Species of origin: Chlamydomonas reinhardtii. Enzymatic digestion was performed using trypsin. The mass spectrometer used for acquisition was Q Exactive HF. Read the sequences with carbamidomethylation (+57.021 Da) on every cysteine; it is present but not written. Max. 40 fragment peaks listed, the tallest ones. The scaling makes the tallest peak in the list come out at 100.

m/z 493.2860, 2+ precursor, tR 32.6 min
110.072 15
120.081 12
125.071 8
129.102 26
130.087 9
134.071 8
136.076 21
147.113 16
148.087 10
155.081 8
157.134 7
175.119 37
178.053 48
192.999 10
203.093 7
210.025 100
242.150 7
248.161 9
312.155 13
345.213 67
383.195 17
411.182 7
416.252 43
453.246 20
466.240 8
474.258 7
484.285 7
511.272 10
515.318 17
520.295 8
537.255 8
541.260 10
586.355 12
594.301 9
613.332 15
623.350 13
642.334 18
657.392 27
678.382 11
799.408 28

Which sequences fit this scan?
QSLAAVAPTK - 99%

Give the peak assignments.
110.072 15 ?
120.081 12 ?
125.071 8 ?
129.102 26 y1-H2O
130.087 9 y1-NH3
134.071 8 ?
136.076 21 ?
147.113 16 y1
148.087 10 ?
155.081 8 ?
157.134 7 ?
175.119 37 ?
178.053 48 ?
192.999 10 ?
203.093 7 ?
210.025 100 ?
242.150 7 int. AAV
248.161 9 y2
312.155 13 b3-NH3
345.213 67 y3
383.195 17 b4-NH3
411.182 7 ?
416.252 43 y4
453.246 20 b5-H2O
466.240 8 ?
474.258 7 ?
484.285 7 precursor-H2O²⁺
511.272 10 ?
515.318 17 y5
520.295 8 ?
537.255 8 ?
541.260 10 ?
586.355 12 y6
594.301 9 ?
613.332 15 ?
623.350 13 b7-H2O
642.334 18 ?
657.392 27 y7
678.382 11 ?
799.408 28 ?

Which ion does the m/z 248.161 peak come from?
Ion y2 is the peak at m/z 248.161: the last 2 residues (TK), charge 1+.

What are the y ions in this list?
y1, y2, y3, y4, y5, y6 and y7.

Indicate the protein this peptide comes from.
Uncharacterized protein (CHLRE_17g696350v5, A8IQZ0), residues 308 to 317.

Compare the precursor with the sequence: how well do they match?
From the calculated m/z, 493.2875, an error of -3.0 ppm follows.